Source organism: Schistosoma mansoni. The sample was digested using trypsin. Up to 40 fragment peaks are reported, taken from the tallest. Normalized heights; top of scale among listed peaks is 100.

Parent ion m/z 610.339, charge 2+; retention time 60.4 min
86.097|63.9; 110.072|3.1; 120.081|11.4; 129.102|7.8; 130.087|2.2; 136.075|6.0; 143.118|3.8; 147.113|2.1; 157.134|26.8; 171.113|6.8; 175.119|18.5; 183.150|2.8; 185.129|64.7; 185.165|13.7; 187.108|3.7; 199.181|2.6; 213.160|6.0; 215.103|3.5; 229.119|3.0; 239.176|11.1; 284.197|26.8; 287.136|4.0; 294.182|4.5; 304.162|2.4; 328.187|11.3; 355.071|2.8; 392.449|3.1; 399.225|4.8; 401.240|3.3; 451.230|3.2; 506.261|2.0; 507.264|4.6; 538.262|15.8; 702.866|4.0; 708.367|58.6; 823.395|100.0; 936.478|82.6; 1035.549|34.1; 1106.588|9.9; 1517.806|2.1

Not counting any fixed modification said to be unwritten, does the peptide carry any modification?
No, none to report.

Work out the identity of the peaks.
175.12 y1
304.16 y2
451.23 y3
538.26 y4
708.37 y6
823.40 y7
936.48 y8
1035.55 y9
1106.59 y10
185.13 b2
284.20 b3
287.14 y2-NH3
157.13 a2
143.12 internal AV-CO
171.11 internal AV
185.17 internal VL-CO
187.11 internal DV-CO
213.16 internal VL
215.10 internal DV
229.12 internal LD
328.19 internal VLD
399.23 internal AVLD
86.10 immonium L/I
120.08 immonium F

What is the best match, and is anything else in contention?
LAVLDVASFER
Estimated confidence: 0.99
Alternative assignments: none in contention